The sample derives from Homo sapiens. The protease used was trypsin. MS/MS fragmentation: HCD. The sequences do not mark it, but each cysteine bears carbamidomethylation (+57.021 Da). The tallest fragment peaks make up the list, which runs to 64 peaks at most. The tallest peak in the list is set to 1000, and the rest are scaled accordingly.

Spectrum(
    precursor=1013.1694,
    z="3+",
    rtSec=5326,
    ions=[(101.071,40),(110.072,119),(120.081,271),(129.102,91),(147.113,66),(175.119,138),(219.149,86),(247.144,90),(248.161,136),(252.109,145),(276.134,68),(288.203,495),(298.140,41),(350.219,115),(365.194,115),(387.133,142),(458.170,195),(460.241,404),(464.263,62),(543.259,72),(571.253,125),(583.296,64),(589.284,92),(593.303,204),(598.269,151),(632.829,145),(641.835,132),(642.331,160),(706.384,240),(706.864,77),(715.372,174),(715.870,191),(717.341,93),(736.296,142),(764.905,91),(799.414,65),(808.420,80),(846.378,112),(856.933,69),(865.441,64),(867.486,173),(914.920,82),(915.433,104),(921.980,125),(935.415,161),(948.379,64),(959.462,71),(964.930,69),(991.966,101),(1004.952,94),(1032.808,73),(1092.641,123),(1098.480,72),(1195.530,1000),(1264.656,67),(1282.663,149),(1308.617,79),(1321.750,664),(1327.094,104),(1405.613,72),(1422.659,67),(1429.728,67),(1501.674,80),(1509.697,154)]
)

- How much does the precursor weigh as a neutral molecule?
  3036.486 Da. Working: subtract the proton mass 1.00728 from the m/z, then multiply by 3.

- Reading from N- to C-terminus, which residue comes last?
  Lysine [K].

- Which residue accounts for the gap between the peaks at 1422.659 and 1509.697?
  A difference of 87.038 is observed; it matches serine (S), residue mass 87.032.

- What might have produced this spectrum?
  VLHDSSKDSITVFVSNLPYSMQEPDTK
Certainty: 99%
Lower-ranked matches: -

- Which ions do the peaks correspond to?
  1195.53 y10; 460.24 y4; 120.08 imm(F); 715.87 b13^2 M+1; 715.37 b13^2; 935.42 y8; 642.33 b12^2 M+1; 1509.70 y13; 598.27 y10^2; 1282.66 b12; 632.83 b12-H2O^2; 736.30 int(PYSMQE); 248.16 y2; 641.84 b12^2; 921.98 b17^2; 110.07 imm(H); 350.22 b3; 717.34 y6; 589.28 y5; 764.91 b14^2; 129.10 y1-H2O; 247.14 int(VF); 219.15 int(VF-CO); 808.42 b15^2; 1308.62 y11; 1098.48 y9; 856.93 b16-NH3^2; 1422.66 y12; 1264.66 b12-H2O; 1429.73 b13; 147.11 y1; 799.41 b15-H2O^2; 583.30 b11-H2O^2; 865.44 b16^2; 101.07 imm(Q)